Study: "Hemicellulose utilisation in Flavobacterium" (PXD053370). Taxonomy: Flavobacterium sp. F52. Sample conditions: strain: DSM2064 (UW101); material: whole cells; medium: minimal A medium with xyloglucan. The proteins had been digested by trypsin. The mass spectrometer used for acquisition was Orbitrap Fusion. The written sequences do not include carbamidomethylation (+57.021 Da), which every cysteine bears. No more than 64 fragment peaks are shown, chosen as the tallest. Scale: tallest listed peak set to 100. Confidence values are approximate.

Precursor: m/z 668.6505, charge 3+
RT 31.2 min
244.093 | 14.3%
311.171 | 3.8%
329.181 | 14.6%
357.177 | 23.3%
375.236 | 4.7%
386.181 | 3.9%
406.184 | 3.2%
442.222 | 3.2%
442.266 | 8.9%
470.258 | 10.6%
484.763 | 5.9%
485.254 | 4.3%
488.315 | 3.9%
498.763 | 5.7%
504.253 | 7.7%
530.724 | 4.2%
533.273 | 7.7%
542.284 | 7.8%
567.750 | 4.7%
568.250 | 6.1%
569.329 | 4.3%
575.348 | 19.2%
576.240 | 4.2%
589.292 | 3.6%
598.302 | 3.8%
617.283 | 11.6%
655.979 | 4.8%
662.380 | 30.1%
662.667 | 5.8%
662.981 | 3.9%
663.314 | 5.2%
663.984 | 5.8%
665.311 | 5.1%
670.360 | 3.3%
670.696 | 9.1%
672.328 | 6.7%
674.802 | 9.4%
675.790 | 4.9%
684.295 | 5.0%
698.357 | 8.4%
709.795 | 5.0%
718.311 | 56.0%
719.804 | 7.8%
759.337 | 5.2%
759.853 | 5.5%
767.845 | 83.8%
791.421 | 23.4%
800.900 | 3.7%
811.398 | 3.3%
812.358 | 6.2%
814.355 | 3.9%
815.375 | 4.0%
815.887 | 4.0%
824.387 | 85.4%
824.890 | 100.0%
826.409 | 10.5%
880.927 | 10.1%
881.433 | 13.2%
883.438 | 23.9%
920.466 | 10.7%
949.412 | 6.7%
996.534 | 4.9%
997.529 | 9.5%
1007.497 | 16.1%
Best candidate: GDAIIVSDVGQHQMFACR [0.99]
Modifications: only the fixed ones
Elemental formula: C84H134N26O27S2
Monoisotopic mass: 2002.9353 Da
Mass error: -2.8 ppm
Share of listed intensity explained: 64%
Bond coverage: 11 of 17
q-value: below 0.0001
Residues whose order the peaks leave open: G1-A3, G10-Q11, M14-F15, A16-R18
Peak annotations:
244.093 | 14.3% (b3)
311.171 | 3.8% (unknown)
329.181 | 14.6% (a4)
357.177 | 23.3% (b4)
375.236 | 4.7% (unknown)
386.181 | 3.9% (unknown)
406.184 | 3.2% (y3)
442.222 | 3.2% (unknown)
442.266 | 8.9% (a5)
470.258 | 10.6% (b5)
484.763 | 5.9% (unknown)
485.254 | 4.3% (unknown)
488.315 | 3.9% (unknown)
498.763 | 5.7% (unknown)
504.253 | 7.7% (unknown)
530.724 | 4.2% (y8-NH3(2+))
533.273 | 7.7% (unknown)
542.284 | 7.8% (unknown)
567.750 | 4.7% (y9(2+))
568.250 | 6.1% (y9(2+) isotope)
569.329 | 4.3% (b6)
575.348 | 19.2% (unknown)
576.240 | 4.2% (unknown)
589.292 | 3.6% (unknown)
598.302 | 3.8% (unknown)
617.283 | 11.6% (y10(2+))
655.979 | 4.8% (unknown)
662.380 | 30.1% (unknown)
662.667 | 5.8% (unknown)
662.981 | 3.9% (parent-NH3(3+))
663.314 | 5.2% (parent-NH3(3+) isotope)
663.984 | 5.8% (unknown)
665.311 | 5.1% (unknown)
670.360 | 3.3% (unknown)
670.696 | 9.1% (unknown)
672.328 | 6.7% (unknown)
674.802 | 9.4% (y11(2+))
675.790 | 4.9% (unknown)
684.295 | 5.0% (y5)
698.357 | 8.4% (unknown)
709.795 | 5.0% (y12-NH3(2+))
718.311 | 56.0% (y12(2+))
719.804 | 7.8% (unknown)
759.337 | 5.2% (y13-NH3(2+))
759.853 | 5.5% (unknown)
767.845 | 83.8% (y13(2+))
791.421 | 23.4% (unknown)
800.900 | 3.7% (unknown)
811.398 | 3.3% (unknown)
812.358 | 6.2% (y6)
814.355 | 3.9% (unknown)
815.375 | 4.0% (y14-H2O(2+))
815.887 | 4.0% (y14-NH3(2+))
824.387 | 85.4% (y14(2+))
824.890 | 100.0% (y14(2+) isotope)
826.409 | 10.5% (b16-H2O(2+))
880.927 | 10.1% (y15(2+))
881.433 | 13.2% (y15(2+) isotope)
883.438 | 23.9% (unknown)
920.466 | 10.7% (unknown)
949.412 | 6.7% (y7)
996.534 | 4.9% (unknown)
997.529 | 9.5% (unknown)
1007.497 | 16.1% (unknown)
Another precursor seems to contribute: TFHVGGVAGGISEESSIVTR, 3+, precursor 668.34. Ions: y3 375.236, b3 386.181, b4 485.254, y4 488.315, y5 575.348, y6 662.380, b7 698.357, y7 791.421, b10 883.438, y8 920.466, y9 1007.497